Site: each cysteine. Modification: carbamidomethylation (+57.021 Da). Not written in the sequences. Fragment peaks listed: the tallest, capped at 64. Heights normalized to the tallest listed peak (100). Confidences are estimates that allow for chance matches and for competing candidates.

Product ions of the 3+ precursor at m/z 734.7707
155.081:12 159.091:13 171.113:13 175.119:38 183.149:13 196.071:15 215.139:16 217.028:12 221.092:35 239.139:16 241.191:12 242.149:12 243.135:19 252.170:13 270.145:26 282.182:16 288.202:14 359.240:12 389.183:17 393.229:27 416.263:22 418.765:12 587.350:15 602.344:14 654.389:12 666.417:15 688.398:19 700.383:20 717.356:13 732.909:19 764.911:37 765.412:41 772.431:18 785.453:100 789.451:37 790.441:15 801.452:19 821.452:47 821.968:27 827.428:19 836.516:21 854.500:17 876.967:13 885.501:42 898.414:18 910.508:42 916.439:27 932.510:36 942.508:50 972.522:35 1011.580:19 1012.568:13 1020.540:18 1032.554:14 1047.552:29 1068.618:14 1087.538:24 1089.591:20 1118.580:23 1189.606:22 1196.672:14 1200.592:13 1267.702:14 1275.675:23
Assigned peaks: y6 at 654.389, y7 +F at 801.452, y9 +PL at 1011.580, y10 +G at 1068.618, y12 +GA at 1196.672, y13 +A at 1267.702, b6 at 666.417, b8 +IG at 836.516, b8^2 at 418.765, b2-18 at 252.170, b13-18^2 at 587.350, b18-17^2 at 885.501
Suggested sequence: (+27.99)-LKPSVIIGVAGAGPLFTHGVIK
Chance of being right: 20%
Not ruled out: LKPS(+27.99)VIIGVAGAGPLFTHGVIK (10%); LK(+27.99)PSVIIGVAGAGPLFTHGVIK (5%); another sequence or form (65%)
The doubt is over which residue is modified.
Observed mass: 2201.290 Da

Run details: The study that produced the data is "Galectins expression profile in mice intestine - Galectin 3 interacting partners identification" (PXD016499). The sample was prepared from Mus musculus. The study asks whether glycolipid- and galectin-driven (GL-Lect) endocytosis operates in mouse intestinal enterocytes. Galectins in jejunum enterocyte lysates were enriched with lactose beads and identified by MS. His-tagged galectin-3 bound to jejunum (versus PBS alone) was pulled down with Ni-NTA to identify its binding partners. Recorded for this sample: strain: C57BL/6; material: jejunum enterocytes. Enzyme: trypsin. Ion dissociation was performed by HCD.